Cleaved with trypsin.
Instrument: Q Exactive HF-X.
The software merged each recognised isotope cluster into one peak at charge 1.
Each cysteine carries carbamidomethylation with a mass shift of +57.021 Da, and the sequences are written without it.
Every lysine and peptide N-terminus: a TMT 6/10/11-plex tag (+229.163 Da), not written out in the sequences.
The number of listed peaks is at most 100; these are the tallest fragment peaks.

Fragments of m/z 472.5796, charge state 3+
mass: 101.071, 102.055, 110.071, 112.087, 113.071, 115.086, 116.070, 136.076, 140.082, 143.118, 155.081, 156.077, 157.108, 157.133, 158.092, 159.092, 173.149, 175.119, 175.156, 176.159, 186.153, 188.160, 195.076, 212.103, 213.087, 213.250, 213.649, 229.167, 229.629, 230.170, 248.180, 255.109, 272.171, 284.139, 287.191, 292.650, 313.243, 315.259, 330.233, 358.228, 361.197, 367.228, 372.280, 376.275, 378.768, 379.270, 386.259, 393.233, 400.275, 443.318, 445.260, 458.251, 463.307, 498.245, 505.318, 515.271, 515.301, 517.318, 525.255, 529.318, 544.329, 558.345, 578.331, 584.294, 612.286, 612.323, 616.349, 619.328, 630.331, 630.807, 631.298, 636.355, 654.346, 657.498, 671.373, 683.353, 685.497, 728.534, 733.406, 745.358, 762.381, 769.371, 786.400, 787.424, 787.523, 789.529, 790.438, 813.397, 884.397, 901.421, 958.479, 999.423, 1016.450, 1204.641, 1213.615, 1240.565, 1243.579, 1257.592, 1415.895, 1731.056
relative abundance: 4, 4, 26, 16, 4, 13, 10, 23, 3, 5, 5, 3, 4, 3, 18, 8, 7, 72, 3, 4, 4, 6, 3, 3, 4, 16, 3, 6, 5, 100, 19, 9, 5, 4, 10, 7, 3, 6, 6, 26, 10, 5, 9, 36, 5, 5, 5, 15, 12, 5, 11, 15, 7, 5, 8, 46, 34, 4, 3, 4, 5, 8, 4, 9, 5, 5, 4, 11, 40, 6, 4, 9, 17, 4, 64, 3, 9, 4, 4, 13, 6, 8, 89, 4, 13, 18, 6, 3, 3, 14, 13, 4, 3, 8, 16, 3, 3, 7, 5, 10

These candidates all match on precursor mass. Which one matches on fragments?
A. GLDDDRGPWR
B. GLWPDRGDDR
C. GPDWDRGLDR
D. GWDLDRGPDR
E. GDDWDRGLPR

A: GLDDDRGPWR.

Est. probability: 0.99
Marked peaks: 230.170 whole tag | 786.400 y6 | 175.119 y1 | 671.373 y5 | 515.271 y4 | 630.331 b4 | 515.301 b3 | 158.092 y1-NH3 | 654.346 y5-NH3 | 112.087 imm(R-NH3) | 458.251 y3 | 901.421 y7 | 745.358 b5 | 958.479 b7 | 400.275 b2 | 287.191 b1 | 361.197 y2 | 372.280 a2 | 769.371 y6-NH3 | 159.092 imm(W) | 155.081 GP internal | 498.245 y4-NH3 | 229.629 y3²⁺ | 612.323 b4-H2O | 999.423 y8-NH3 | 284.139 PW internal | 157.108 y1-H2O | 1016.450 y8 | 884.397 y7-NH3